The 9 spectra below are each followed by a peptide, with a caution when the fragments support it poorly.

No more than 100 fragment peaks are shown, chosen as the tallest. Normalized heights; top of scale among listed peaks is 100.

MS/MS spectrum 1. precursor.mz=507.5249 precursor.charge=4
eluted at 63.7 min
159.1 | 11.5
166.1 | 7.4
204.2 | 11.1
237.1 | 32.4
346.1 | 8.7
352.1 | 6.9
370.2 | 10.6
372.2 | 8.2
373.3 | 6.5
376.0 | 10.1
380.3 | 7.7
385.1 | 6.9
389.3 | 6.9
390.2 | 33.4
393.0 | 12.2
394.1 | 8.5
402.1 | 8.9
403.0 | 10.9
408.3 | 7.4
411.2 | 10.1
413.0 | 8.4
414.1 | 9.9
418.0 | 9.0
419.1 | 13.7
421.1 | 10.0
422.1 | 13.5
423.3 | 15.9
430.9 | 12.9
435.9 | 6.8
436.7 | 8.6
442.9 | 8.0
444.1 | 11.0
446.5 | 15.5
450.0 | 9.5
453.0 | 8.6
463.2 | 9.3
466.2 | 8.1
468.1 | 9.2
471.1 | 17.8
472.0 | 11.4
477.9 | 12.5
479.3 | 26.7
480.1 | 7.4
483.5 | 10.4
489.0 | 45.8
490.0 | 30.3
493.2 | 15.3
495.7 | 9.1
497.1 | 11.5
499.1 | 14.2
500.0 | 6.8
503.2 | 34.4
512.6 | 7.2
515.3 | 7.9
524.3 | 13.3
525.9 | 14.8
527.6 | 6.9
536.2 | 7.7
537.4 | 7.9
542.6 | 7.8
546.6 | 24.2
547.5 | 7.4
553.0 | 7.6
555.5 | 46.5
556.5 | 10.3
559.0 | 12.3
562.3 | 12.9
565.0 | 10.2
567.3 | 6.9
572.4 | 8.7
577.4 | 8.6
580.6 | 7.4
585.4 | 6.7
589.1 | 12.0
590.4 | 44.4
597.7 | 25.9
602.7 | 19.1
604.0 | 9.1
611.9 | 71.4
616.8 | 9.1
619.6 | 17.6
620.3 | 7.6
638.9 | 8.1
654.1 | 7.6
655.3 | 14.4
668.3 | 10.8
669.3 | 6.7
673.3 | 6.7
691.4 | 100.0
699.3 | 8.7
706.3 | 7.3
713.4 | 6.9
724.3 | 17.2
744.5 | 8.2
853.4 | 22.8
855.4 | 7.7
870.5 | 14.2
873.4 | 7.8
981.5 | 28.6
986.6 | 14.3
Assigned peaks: {"159.1": "Imm-W", "204.2": "y2", "237.1": "b2", "372.2": "y3-H2O", "390.2": "y3", "423.3": "b3", "524.3": "b4", "555.5": "b9++", "567.3": "a5", "590.4": "y5", "611.9": "b10++", "668.3": "b11++", "673.3": "y6-H2O", "691.4": "y6", "706.3": "b6-H2O", "724.3": "b6", "853.4": "b7", "981.5": "b8"}
Suggested sequence: VHWTAEEKQLITSLWGK picked at isotope +1
ID confidence: confident, 99%
Other candidates: n/a
Monoisotopic mass: 2025.0684 Da
Intensity explained: 34%
Backbone bonds with an ion: 12 of 16

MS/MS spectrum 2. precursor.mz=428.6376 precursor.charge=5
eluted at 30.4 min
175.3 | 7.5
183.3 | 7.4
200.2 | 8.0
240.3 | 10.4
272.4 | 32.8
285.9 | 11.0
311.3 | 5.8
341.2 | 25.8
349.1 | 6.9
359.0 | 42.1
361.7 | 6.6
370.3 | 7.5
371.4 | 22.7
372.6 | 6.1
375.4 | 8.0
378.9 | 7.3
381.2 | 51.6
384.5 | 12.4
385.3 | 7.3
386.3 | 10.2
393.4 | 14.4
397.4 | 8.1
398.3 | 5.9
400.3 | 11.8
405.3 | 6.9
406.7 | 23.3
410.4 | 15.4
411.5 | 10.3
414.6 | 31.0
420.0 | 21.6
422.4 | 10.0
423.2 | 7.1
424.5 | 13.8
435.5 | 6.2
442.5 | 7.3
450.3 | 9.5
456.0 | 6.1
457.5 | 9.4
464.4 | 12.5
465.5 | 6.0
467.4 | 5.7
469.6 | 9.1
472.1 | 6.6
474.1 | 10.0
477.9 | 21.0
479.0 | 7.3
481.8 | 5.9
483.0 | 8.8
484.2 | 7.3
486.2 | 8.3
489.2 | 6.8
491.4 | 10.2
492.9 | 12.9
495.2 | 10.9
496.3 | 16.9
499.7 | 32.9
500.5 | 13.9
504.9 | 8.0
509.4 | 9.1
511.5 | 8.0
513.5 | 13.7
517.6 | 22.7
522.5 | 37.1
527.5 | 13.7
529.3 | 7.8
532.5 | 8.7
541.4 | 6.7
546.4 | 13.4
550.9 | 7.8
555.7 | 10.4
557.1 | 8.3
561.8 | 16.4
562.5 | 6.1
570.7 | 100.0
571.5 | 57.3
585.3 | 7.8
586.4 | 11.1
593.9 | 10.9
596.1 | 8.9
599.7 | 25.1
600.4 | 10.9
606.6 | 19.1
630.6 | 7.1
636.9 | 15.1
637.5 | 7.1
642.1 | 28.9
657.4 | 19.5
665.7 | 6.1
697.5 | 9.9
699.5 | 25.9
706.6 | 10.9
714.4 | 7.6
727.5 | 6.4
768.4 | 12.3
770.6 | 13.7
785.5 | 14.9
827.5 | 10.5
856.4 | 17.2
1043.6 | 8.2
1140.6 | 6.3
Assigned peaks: {"381.2": "b13+++", "393.4": "b9++", "400.3": "y3-H2O", "464.4": "b11++ or y7++", "492.9": "b12++", "499.7": "y8++", "570.7": "b13++", "586.4": "y4-H2O", "606.6": "y10++ or b14++", "642.1": "y11++", "657.4": "b7", "714.4": "b8", "768.4": "b9-NH3 or b17++", "785.5": "b9", "856.4": "b10", "1140.6": "b13"}
Suggested sequence: MAAAVGRGAAAGRALLPWGWR picked at isotope +1
ID confidence: leaning, 80%
Other candidates: other (doubtful, 20%)

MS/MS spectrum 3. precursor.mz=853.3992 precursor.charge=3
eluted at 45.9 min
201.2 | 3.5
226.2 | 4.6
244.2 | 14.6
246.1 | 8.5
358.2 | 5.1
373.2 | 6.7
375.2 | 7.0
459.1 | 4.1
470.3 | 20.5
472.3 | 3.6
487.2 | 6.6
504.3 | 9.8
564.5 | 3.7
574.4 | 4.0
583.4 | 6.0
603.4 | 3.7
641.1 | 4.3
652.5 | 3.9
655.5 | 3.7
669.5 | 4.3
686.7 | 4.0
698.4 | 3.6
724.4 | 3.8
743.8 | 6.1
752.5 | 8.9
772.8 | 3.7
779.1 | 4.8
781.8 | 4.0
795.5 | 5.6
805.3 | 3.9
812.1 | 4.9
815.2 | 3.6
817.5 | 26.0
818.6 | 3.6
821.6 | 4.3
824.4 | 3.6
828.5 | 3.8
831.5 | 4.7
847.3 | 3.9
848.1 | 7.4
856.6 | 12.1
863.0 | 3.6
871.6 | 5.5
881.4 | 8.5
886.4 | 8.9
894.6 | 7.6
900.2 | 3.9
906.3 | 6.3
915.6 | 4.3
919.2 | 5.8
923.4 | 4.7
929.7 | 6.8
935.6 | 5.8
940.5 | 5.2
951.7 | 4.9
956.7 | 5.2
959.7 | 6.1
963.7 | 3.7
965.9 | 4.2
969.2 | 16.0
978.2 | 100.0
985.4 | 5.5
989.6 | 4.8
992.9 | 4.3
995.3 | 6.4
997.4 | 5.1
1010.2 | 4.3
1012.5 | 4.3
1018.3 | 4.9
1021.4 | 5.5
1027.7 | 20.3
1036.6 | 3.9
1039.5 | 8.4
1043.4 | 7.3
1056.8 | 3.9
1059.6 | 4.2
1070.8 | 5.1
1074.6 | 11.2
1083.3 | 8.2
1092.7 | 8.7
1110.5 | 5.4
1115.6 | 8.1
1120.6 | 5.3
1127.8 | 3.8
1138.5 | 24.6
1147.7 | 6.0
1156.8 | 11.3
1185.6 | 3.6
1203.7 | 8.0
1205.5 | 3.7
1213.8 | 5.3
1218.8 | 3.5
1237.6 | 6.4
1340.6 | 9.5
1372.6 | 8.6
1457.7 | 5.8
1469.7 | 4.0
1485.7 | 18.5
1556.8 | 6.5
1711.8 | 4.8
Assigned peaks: {"226.2": "y2-H2O", "244.2": "y2", "246.1": "b2", "373.2": "y3", "375.2": "b3", "470.3": "y4", "504.3": "b4", "583.4": "y5", "603.4": "b5", "779.1": "y14++", "817.5": "y7", "818.6": "y7 isotope", "929.7": "y17++", "969.2": "y18-H2O++", "978.2": "y18++", "1027.7": "y19++", "1074.6": "y10", "1156.8": "y21++", "1185.6": "y11-H2O", "1203.7": "y11", "1213.8": "y22++", "1340.6": "y12", "1469.7": "y13", "1556.8": "y14"}
Suggested sequence: MNEEVPATESEHETGVPHLPEPK picked at isotope +1
ID confidence: confident, 99%
Other candidates: n/a
Monoisotopic mass: 2556.1802 Da
Intensity explained: 42%
Backbone bonds with an ion: 16 of 22

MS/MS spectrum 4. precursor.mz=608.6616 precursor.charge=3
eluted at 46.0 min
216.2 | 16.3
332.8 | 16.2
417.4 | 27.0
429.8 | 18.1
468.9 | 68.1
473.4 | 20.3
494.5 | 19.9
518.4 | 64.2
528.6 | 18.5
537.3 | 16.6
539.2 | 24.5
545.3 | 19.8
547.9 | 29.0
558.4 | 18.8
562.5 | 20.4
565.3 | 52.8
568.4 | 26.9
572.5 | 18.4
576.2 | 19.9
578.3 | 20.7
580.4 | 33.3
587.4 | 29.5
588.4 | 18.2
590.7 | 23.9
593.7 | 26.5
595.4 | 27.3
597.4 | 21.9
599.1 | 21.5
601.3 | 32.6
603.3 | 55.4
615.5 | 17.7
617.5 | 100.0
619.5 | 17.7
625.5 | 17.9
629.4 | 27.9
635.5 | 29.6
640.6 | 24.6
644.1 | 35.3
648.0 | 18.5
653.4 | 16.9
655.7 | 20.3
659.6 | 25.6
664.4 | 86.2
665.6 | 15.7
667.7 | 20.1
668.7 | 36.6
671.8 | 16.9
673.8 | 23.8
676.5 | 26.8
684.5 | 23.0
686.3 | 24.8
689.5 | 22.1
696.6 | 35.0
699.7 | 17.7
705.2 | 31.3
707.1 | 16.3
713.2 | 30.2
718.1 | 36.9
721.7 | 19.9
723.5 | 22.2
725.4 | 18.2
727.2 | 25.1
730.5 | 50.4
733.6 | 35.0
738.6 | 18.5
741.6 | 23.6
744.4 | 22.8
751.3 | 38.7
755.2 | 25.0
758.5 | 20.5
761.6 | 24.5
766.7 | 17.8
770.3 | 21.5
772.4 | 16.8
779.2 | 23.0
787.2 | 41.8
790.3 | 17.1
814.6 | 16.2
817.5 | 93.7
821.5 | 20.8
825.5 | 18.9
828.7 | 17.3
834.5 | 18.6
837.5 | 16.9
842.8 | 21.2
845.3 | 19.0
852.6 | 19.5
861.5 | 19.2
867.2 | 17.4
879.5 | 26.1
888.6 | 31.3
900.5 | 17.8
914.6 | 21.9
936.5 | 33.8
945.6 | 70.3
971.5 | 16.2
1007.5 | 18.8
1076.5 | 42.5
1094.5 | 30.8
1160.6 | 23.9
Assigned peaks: {"332.8": "b6++", "417.4": "y4", "468.9": "b9++", "473.4": "y10++", "518.4": "y5", "537.3": "y11++ or a5", "547.9": "b11++", "565.3": "b5", "617.5": "y6", "664.4": "b6", "665.6": "b6 isotope", "723.5": "y15++ or a7", "730.5": "y7", "751.3": "b7", "761.6": "b16++", "817.5": "y8", "825.5": "b17++", "861.5": "b8-H2O", "879.5": "b8", "888.6": "y9", "936.5": "b9", "945.6": "y10", "1007.5": "b10", "1094.5": "b11", "1160.6": "y12"}
Suggested sequence: HIQN[Deamidated]AVSQGASIVTGGKR
ID confidence: fairly confident, 90%
Other candidates: HIQ[Deamidated]NAVSQGASIVTGGKR (doubtful, 5%)
Same sequence; the site is what is uncertain.
Monoisotopic mass: 1822.9650 Da
Intensity explained: 36%
Backbone bonds with an ion: 12 of 17

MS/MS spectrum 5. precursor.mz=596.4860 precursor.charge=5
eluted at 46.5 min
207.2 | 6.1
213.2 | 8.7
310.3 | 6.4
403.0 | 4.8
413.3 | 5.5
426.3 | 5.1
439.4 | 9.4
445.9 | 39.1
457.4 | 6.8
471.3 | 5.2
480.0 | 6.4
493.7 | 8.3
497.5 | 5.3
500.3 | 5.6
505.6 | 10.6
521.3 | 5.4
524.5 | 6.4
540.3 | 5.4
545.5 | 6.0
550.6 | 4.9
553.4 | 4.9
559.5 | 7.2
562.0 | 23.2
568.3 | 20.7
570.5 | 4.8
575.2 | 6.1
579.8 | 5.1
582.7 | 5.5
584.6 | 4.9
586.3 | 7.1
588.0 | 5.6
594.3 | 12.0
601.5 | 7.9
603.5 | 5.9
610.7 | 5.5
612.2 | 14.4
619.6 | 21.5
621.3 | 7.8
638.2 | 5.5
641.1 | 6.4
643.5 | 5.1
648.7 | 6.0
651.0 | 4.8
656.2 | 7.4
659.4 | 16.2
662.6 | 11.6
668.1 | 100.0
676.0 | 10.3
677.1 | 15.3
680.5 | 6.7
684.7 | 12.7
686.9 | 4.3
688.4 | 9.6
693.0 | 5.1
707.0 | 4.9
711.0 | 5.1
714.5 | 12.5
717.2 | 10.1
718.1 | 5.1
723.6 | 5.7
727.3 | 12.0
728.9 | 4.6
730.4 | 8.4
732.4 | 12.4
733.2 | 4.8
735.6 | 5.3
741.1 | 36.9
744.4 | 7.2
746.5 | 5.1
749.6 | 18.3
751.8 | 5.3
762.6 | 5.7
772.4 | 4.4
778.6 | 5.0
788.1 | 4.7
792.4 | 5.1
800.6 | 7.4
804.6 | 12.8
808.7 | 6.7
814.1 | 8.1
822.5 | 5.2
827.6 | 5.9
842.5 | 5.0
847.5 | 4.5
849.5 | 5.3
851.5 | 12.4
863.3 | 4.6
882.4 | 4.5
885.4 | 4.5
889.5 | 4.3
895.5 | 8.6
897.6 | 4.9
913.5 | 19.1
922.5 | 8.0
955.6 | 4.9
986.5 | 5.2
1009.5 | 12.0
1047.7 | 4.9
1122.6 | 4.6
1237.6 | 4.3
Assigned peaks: {"505.6": "y9++ or b9++", "562.0": "y10++", "612.2": "b11++", "619.6": "y11++", "668.1": "y12++", "714.5": "y6", "741.1": "b13++", "749.6": "y13++", "800.6": "b7", "814.1": "y14++", "851.5": "y7", "895.5": "b8-H2O", "913.5": "b8", "922.5": "y8", "1009.5": "y9", "1122.6": "y10"}
Suggested sequence: APFNNQKLPPDEEYPDLSAHNNHMAK picked at isotope +1
ID confidence: confident, 99%
Other candidates: n/a
Monoisotopic mass: 2976.3825 Da
Intensity explained: 35%
Backbone bonds with an ion: 12 of 25

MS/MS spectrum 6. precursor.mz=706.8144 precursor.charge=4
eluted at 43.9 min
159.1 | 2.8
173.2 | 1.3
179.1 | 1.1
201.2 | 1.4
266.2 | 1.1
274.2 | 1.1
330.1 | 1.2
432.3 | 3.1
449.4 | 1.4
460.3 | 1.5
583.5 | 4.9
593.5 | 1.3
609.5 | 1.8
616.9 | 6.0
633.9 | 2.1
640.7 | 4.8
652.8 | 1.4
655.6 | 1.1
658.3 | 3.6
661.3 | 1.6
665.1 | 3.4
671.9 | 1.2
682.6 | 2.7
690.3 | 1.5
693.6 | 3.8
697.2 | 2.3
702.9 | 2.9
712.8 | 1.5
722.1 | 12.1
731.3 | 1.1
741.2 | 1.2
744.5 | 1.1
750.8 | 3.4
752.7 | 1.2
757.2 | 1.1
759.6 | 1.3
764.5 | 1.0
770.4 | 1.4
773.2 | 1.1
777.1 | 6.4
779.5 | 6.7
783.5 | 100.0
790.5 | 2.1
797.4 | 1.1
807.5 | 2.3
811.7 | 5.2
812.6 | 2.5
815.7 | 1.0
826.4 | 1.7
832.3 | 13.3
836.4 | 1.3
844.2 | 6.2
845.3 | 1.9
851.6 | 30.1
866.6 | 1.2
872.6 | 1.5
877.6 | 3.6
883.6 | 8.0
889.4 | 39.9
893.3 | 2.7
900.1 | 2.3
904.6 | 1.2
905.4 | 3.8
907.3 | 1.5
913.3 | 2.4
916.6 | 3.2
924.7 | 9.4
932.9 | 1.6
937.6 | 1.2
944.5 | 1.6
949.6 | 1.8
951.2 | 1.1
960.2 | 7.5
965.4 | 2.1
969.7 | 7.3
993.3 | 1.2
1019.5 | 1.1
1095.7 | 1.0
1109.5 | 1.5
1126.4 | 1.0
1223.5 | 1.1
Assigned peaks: {"159.1": "b2", "583.5": "y11++", "633.9": "b11++", "665.1": "y12++", "693.6": "y13++", "722.1": "y14++", "779.5": "y15++", "783.5": "y21+++", "832.3": "y22+++", "844.2": "y16++", "889.4": "y24+++"}
Suggested sequence: SANGFPYREDEDGGYGARGPQSSYSR picked at isotope +1
ID confidence: fairly confident, 85%
Other candidates: other (doubtful, 15%)
Monoisotopic mass: 2822.2281 Da
Intensity explained: 51%
Backbone bonds with an ion: 9 of 25

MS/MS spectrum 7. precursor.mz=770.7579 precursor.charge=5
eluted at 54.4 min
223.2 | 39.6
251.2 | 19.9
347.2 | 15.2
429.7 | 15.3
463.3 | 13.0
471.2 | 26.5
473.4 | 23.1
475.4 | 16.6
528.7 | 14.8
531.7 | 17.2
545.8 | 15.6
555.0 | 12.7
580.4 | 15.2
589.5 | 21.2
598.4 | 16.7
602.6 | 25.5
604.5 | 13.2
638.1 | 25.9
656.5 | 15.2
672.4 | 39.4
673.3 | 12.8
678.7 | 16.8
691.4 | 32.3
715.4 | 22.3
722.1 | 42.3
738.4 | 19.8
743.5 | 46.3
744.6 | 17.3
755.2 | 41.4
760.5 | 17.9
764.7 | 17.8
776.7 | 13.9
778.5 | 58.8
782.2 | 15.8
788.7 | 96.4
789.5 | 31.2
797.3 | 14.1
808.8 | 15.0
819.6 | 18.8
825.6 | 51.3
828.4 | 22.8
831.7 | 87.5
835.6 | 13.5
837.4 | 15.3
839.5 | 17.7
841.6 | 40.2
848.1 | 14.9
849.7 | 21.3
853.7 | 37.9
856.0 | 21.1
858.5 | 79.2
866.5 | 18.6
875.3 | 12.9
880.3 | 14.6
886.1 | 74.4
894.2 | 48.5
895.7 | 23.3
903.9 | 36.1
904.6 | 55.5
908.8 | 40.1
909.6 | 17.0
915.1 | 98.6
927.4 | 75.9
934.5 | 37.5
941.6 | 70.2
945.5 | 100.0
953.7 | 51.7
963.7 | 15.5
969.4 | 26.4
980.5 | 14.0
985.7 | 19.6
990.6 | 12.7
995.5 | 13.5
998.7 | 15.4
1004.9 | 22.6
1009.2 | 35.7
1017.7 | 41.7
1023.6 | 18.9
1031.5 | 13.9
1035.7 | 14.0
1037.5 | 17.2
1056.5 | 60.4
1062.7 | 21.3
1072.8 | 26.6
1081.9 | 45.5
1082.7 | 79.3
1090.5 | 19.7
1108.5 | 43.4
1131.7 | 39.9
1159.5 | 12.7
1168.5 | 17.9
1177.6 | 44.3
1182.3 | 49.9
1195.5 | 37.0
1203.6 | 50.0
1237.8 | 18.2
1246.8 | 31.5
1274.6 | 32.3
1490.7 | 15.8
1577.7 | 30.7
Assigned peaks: {"589.5": "y11++", "691.4": "y6", "880.3": "y27+++ or a8", "927.4": "b19++", "998.7": "y19++", "1031.5": "b21++ or y10-H2O", "1035.7": "y31+++", "1159.5": "b23++ or y11-H2O", "1177.6": "y11", "1195.5": "b24++"}
Suggested sequence: WASLADTYTDSGSAPGTGDAHQQAPVSQAGTEKETSAR picked at isotope +1
ID confidence: tentative, 40%
Other candidates: EWKC[Carbamidomethyl]TNTLAC[Carbamidomethyl]LNLDSMAWEPILMDTLEDNIPR (doubtful, 20%); other (tentative, 40%)
More than one sequence is compatible with the scan.

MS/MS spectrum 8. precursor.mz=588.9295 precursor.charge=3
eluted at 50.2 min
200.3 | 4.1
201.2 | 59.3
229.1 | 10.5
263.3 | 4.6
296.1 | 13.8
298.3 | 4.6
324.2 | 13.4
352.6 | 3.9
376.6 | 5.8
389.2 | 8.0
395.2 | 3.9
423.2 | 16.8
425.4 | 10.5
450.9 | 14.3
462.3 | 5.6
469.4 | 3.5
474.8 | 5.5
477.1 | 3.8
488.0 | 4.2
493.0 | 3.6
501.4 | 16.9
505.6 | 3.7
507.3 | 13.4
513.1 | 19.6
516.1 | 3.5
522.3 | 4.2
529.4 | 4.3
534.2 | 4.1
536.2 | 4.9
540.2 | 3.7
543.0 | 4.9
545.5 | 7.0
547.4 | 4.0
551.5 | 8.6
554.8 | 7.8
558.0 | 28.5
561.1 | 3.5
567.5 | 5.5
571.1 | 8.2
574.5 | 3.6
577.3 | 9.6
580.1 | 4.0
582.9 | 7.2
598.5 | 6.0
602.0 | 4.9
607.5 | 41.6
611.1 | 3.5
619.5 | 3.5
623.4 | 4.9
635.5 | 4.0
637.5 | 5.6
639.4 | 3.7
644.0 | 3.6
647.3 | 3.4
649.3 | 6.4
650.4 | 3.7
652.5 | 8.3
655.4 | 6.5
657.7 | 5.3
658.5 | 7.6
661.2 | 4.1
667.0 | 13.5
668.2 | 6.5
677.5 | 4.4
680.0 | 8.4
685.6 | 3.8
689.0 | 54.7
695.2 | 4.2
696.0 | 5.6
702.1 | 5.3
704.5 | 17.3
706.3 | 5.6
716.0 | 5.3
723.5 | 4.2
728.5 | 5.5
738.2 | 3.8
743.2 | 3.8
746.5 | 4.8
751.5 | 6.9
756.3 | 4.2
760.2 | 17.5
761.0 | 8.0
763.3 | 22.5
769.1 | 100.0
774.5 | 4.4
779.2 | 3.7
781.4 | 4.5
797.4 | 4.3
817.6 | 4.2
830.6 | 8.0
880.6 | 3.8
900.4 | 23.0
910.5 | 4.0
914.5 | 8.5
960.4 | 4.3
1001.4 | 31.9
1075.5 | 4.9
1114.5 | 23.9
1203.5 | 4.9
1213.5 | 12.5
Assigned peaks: {"201.2": "a2", "229.1": "b2", "389.2": "b3", "450.9": "y8++", "462.3": "y4", "501.4": "y9++", "513.1": "y13+++", "558.0": "y10++", "577.3": "y5", "607.5": "y11++", "652.5": "b11++", "680.0": "y12-H2O++", "689.0": "y12++", "706.3": "y6", "763.3": "y7", "769.1": "y13++", "900.4": "y8", "1001.4": "y9", "1114.5": "y10", "1213.5": "y11"}
Suggested sequence: N[Deamidated]IC[Carbamidomethyl]YVITHGEDKEGE
ID confidence: confident, 98%
Other candidates: n/a
Monoisotopic mass: 1763.7672 Da
Intensity explained: 52%
Backbone bonds with an ion: 10 of 14

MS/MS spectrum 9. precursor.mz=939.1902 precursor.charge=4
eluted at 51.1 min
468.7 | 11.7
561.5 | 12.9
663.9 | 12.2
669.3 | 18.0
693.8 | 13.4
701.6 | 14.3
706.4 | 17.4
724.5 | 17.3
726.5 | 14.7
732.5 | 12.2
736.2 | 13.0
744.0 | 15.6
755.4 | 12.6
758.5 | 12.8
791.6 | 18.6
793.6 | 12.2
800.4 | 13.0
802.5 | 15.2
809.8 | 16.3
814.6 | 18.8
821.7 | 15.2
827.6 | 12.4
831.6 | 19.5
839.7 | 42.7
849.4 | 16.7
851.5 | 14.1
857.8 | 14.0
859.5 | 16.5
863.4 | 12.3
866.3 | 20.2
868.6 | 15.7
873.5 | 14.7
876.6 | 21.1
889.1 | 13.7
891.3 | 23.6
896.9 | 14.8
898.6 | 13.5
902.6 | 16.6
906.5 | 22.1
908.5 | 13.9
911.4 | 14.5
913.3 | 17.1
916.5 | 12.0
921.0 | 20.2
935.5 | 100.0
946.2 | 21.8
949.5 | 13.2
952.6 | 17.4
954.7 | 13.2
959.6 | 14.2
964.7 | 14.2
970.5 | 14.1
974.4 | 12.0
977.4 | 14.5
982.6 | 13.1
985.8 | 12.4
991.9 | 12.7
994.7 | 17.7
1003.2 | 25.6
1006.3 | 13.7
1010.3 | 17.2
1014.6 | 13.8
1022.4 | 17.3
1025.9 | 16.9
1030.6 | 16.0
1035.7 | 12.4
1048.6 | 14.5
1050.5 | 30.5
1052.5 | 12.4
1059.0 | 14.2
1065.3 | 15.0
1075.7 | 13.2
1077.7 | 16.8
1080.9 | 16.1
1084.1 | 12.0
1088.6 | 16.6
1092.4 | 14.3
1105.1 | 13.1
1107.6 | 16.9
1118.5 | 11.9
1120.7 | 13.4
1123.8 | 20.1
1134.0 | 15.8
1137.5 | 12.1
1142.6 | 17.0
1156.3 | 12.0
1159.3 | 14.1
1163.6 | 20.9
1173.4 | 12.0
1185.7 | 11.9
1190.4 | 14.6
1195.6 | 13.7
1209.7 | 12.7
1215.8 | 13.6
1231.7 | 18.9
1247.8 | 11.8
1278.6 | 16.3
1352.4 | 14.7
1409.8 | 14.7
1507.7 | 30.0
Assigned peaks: {"706.4": "y6-H2O", "724.5": "y6", "839.7": "b15++", "935.5": "y8", "946.2": "b17++", "970.5": "b9", "1050.5": "y9", "1163.6": "y10", "1209.7": "y22++", "1278.6": "y11", "1507.7": "y14"}
Suggested sequence: HGGYKPSDQHKTDLNPDN[Deamidated]LQGGDDLDPNYVLSSR
ID confidence: tentative, 45%
Other candidates: HGGYKPSDQHKTDLNPDNLQ[Deamidated]GGDDLDPNYVLSSR (doubtful, 25%); HGGYKPSDQHKTDLN[Deamidated]PDNLQGGDDLDPNYVLSSR (doubtful, 10%); other (doubtful, 20%)
Same sequence; the site is what is uncertain.

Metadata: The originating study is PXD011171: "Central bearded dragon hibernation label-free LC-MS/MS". Source species: Pogona vitticeps. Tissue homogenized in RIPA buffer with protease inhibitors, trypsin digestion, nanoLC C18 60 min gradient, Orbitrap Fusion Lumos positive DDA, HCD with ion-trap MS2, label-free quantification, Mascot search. Digestion of the proteins employed trypsin. Mass spectrometer used: Orbitrap Fusion Lumos. Fragments were measured at unit resolution, so match them within 0.5 m/z.